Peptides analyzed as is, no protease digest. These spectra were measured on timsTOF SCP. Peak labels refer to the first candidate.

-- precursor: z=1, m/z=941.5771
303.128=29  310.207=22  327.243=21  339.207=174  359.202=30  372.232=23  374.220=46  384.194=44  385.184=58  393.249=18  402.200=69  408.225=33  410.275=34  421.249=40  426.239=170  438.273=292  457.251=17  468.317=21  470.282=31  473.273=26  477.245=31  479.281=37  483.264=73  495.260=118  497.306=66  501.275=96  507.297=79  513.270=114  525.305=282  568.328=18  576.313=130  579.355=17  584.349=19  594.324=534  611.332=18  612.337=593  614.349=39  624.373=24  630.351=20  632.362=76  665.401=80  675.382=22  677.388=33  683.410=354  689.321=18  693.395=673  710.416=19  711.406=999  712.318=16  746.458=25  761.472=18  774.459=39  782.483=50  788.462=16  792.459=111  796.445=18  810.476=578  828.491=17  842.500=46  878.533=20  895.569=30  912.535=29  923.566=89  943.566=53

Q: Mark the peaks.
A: {"internal-QSS": 303.128, "internal-PIQ": 339.207, "internal-QSSV": 402.200, "a4": 410.275, "b4-NH3": 421.249, "internal-PIQS": 426.239, "b4": 438.273, "a5": 497.306, "b5-H2O": 507.297, "internal-PIQSS": 513.270, "b5": 525.305, "a6": 584.349, "b6-H2O": 594.324, "b6": 612.337, "y6-H2O": 614.349, "y6": 632.362, "a7": 683.410, "b7-H2O": 693.395, "b7": 711.406, "a8": 782.483, "b8-H2O": 792.459, "b8": 810.476, "y8": 842.500, "parent-H2O": 923.566}

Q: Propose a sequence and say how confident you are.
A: VPIQSSVVL - confident, 99%